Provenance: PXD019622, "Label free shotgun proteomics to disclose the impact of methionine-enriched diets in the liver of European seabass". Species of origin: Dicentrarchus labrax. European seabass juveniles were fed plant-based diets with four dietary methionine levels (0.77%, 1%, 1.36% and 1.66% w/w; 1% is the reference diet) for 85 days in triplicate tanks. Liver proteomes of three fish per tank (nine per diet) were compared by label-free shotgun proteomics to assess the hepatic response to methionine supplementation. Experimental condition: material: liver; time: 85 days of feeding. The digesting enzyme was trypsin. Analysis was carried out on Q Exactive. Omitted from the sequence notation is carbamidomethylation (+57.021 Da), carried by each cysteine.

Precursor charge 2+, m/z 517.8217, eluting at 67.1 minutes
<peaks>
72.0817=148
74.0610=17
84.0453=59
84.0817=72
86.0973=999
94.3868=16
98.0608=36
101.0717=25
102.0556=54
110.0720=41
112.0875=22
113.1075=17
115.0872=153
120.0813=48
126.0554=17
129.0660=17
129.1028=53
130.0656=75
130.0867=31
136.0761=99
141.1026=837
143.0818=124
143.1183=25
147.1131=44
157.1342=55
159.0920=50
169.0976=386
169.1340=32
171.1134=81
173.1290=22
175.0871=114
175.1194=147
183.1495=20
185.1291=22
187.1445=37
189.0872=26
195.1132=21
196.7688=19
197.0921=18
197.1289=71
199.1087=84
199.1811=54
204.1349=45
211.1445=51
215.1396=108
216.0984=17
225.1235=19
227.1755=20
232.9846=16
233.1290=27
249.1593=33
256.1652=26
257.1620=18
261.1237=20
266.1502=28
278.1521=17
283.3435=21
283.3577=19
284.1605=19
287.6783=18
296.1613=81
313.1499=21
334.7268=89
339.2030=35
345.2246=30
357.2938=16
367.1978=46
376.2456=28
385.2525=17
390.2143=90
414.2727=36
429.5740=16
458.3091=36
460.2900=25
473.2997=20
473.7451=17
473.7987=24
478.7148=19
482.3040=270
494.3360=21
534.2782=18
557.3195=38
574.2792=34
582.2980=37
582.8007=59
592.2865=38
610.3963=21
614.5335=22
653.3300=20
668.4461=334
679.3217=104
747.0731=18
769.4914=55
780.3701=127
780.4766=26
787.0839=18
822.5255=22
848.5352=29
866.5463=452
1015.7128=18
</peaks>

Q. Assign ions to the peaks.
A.
m/z 175.1194: y1
m/z 345.2246: y3
m/z 458.3091: y4
m/z 668.4461: y6
m/z 334.7268: y6(2+)
m/z 769.4914: y7
m/z 385.2525: y7(2+)
m/z 866.5463: y8
m/z 482.3040: y9(2+)
m/z 169.0976: b2
m/z 266.1502: b3
m/z 367.1978: b4
m/z 257.1620: y2-NH3
m/z 376.2456: y7-H2O(2+)
m/z 848.5352: y8-H2O
m/z 473.2997: y9-H2O(2+)
m/z 141.1026: a2
m/z 339.2030: a4
m/z 143.1183: internal-AV-CO
m/z 157.1342: internal-LA-CO
m/z 171.1134: internal-AV
m/z 183.1495: internal-PL-CO
m/z 185.1291: internal-LA
m/z 195.1132: internal-PP
m/z 199.1087: internal-PT
m/z 199.1811: internal-LL-CO
m/z 211.1445: internal-PL
m/z 227.1755: internal-LL
m/z 278.1521: internal-PPT-H2O
m/z 296.1613: internal-PPT
m/z 494.3360: internal-PLLAV
m/z 72.0817: imm. V
m/z 74.0610: imm. T
m/z 86.0973: imm. L/I
m/z 112.0875: imm. R-NH3

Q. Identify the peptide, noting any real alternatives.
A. APPTPLLAVR 99%

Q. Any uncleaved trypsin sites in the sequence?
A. There are none.

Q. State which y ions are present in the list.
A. y1, y3, y4, y6, y7, y8 and y9.

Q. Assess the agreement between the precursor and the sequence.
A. The calculated m/z comes out at 517.8215, for an error of +0.4 ppm.

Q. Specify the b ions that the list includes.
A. b2, b3 and b4.